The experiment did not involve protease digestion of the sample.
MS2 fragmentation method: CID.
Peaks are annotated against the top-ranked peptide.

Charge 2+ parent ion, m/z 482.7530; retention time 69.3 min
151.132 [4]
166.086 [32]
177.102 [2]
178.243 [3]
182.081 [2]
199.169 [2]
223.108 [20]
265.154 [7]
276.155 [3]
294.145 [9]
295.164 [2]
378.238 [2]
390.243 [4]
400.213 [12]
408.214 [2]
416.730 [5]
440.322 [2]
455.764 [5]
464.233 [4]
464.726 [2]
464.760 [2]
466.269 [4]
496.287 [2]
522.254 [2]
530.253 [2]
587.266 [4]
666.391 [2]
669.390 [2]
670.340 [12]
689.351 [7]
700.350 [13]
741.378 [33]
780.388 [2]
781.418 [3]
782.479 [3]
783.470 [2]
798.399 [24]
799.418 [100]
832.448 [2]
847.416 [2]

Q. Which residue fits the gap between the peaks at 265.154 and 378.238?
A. The step is 113.084; leucine or isoleucine (L/I) has residue mass 113.084 and matches it.

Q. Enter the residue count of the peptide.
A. Residues: 9.

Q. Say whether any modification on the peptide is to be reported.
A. No modification to report.

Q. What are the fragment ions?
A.
166.09  y1
265.15  y2
378.24  y3
587.27  b6
700.35  b7
799.42  b8

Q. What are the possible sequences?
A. ALTDEGLVF (0.85); or TPSSDVLVF (0.15)

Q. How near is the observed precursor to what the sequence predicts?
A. The m/z calculates to 482.7529, so the error is +0.1 ppm.

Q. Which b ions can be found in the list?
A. b6, b7 and b8.